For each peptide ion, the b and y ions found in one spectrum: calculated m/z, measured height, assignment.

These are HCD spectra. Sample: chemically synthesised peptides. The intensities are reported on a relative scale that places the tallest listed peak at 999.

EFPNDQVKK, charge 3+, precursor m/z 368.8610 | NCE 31
m/z 731.4046 (I 969) "y6", m/z 617.3617 (I 470) "y5", m/z 502.3347 (I 160) "y4", m/z 488.2665 (I 20) "y8(2+)"
m/z 414.7323 (I 999) "y7(2+)", m/z 374.2762 (I 200) "y3", m/z 366.2060 (I 150) "y6(2+)", m/z 309.1845 (I 60) "y5(2+)"
m/z 277.1183 (I 20) "b2", m/z 275.2078 (I 380) "y2", m/z 147.1128 (I 659) "y1"

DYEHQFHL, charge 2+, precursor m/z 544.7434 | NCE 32
m/z 957.3849 (I 100) "b7", m/z 820.3260 (I 609) "b6", m/z 810.3893 (I 370) "y6", m/z 681.3467 (I 719) "y5"
m/z 673.2576 (I 609) "b5", m/z 544.2878 (I 999) "y4", m/z 487.2299 (I 350) "y7(2+)", m/z 479.1961 (I 350) "b7(2+)"
m/z 416.2292 (I 350) "y3", m/z 405.6983 (I 240) "y6(2+)", m/z 341.1770 (I 589) "y5(2+)", m/z 279.0975 (I 420) "b2"
m/z 269.1608 (I 819) "y2", m/z 132.1019 (I 130) "y1"

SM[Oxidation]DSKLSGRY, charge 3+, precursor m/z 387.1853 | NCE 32
m/z 925.4738 (I 10) "y8", m/z 810.4468 (I 40) "y7", m/z 723.4148 (I 60) "y6", m/z 595.3198 (I 589) "y5"
m/z 536.7582 (I 40) "y9(2+)", m/z 482.2358 (I 999) "y4", m/z 463.2405 (I 60) "y8(2+)", m/z 437.1337 (I 20) "b4"
m/z 405.7271 (I 70) "y7(2+)", m/z 395.2037 (I 180) "y3", m/z 362.2110 (I 50) "y6(2+)", m/z 350.1017 (I 50) "b3"
m/z 338.1823 (I 10) "y2", m/z 241.6215 (I 10) "y4(2+)", m/z 235.0747 (I 60) "b2", m/z 182.0812 (I 30) "y1"

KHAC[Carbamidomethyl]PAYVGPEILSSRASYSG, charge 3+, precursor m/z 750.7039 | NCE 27
m/z 1323.6539 (I 151) "y13", m/z 1266.6324 (I 106) "y12", m/z 1210.5674 (I 91) "b11", m/z 1169.5797 (I 61) "y11"
m/z 1044.5201 (I 318) "b19(2+)", m/z 1040.5371 (I 197) "y10", m/z 984.4720 (I 363) "b9", m/z 962.9885 (I 333) "b18(2+)"
m/z 927.4531 (I 999) "y9", m/z 919.4725 (I 106) "b17(2+)", m/z 883.9540 (I 61) "b16(2+)", m/z 877.4414 (I 61) "y17(2+)"
m/z 828.3821 (I 257) "b7", m/z 814.3690 (I 802) "y8", m/z 762.3874 (I 61) "b14(2+)", m/z 727.3369 (I 227) "y7"
m/z 718.8714 (I 303) "b13(2+)", m/z 711.8648 (I 45) "y14(2+)", m/z 665.3188 (I 76) "b6", m/z 662.3293 (I 530) "y13(2+)"
m/z 640.3049 (I 121) "y6", m/z 633.8199 (I 272) "y12(2+)", m/z 605.7873 (I 575) "b11(2+)", m/z 541.2660 (I 106) "b10(2+)"
m/z 497.2289 (I 106) "b4", m/z 492.7396 (I 151) "b9(2+)", m/z 464.2302 (I 121) "y9(2+)", m/z 414.6947 (I 166) "b7(2+)"
m/z 337.1983 (I 45) "b3", m/z 333.1630 (I 45) "b6(2+)", m/z 326.1347 (I 106) "y3", m/z 266.1612 (I 30) "b2"
m/z 163.0713 (I 257) "y2"

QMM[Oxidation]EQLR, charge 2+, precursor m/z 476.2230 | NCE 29
m/z 823.3801 (I 150) "y6", m/z 692.3396 (I 689) "y5", m/z 545.3042 (I 999) "y4", m/z 536.1843 (I 50) "b4"
m/z 416.2616 (I 589) "y3", m/z 412.1937 (I 130) "y6(2+)", m/z 346.6734 (I 290) "y5(2+)", m/z 288.2030 (I 569) "y2"
m/z 260.1064 (I 70) "b2", m/z 175.1190 (I 659) "y1"

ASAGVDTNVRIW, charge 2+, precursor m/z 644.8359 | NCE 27
m/z 1130.5953 (I 110) "y10", m/z 1084.5746 (I 60) "b11", m/z 1059.5582 (I 350) "y9", m/z 1002.5367 (I 160) "y8"
m/z 971.4905 (I 60) "b10", m/z 903.4683 (I 999) "y7", m/z 815.3893 (I 20) "b9", m/z 788.4413 (I 270) "y6"
m/z 716.3210 (I 10) "b8", m/z 687.3937 (I 130) "y5", m/z 609.3173 (I 20) "y11(2+)", m/z 602.2780 (I 10) "b7"
m/z 573.3508 (I 80) "y4", m/z 565.8013 (I 70) "y10(2+)", m/z 542.7909 (I 20) "b11(2+)", m/z 530.2827 (I 10) "y9(2+)"
m/z 501.7720 (I 20) "y8(2+)", m/z 501.2303 (I 30) "b6", m/z 486.2489 (I 40) "b10(2+)", m/z 474.2823 (I 150) "y3"
m/z 386.2034 (I 90) "b5", m/z 318.1812 (I 50) "y2", m/z 287.1350 (I 190) "b4", m/z 230.1135 (I 10) "b3"
m/z 205.0972 (I 80) "y1", m/z 159.0764 (I 80) "b2"

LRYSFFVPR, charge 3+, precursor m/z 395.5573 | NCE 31
m/z 814.4246 (I 240) "b6", m/z 667.3562 (I 440) "b5", m/z 665.3770 (I 30) "y5", m/z 536.2903 (I 20) "y8(2+)"
m/z 520.2878 (I 340) "b4", m/z 518.3085 (I 539) "y4", m/z 433.2558 (I 40) "b3", m/z 371.2401 (I 460) "y3"
m/z 272.1717 (I 999) "y2", m/z 270.1924 (I 90) "b2", m/z 175.1190 (I 380) "y1", m/z 136.5895 (I 40) "y2(2+)"

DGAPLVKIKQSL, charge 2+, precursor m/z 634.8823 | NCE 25
m/z 1050.6306 (I 40) "b10", m/z 1025.6718 (I 230) "y9", m/z 928.6190 (I 30) "y8", m/z 922.5720 (I 110) "b9"
m/z 815.5349 (I 70) "y7", m/z 794.4771 (I 60) "b8", m/z 716.4665 (I 120) "y6", m/z 588.3715 (I 50) "y5"
m/z 577.3688 (I 200) "y11(2+)", m/z 569.3350 (I 150) "b11(2+)", m/z 553.2980 (I 70) "b6", m/z 548.8581 (I 70) "y10(2+)"
m/z 525.8190 (I 110) "b10(2+)", m/z 513.3395 (I 999) "y9(2+)", m/z 475.2875 (I 70) "y4", m/z 454.2296 (I 50) "b5"
m/z 347.1925 (I 40) "y3", m/z 341.1456 (I 30) "b4", m/z 244.0928 (I 100) "b3", m/z 219.1339 (I 50) "y2"
m/z 173.0557 (I 90) "b2", m/z 132.1019 (I 50) "y1"

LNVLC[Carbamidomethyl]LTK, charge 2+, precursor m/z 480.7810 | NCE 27
m/z 847.4706 (I 659) "y7", m/z 733.4277 (I 999) "y6", m/z 634.3593 (I 809) "y5", m/z 521.2752 (I 599) "y4"
m/z 424.2390 (I 10) "y7(2+)", m/z 361.2445 (I 100) "y3", m/z 327.2027 (I 140) "b3", m/z 248.1605 (I 140) "y2"
m/z 228.1343 (I 929) "b2", m/z 147.1128 (I 80) "y1"

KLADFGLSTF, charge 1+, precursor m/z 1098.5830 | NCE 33
m/z 933.5040 (I 320) "b9", m/z 857.4039 (I 40) "y8", m/z 832.4564 (I 440) "b8", m/z 745.4243 (I 999) "b7"
m/z 671.3399 (I 100) "y6", m/z 632.3402 (I 440) "b6", m/z 575.3188 (I 500) "b5", m/z 524.2715 (I 30) "y5"
m/z 467.2500 (I 50) "y4", m/z 428.2504 (I 749) "b4", m/z 354.1660 (I 70) "y3", m/z 313.2234 (I 290) "b3"
m/z 267.1339 (I 90) "y2", m/z 242.1863 (I 90) "b2", m/z 166.0863 (I 50) "y1"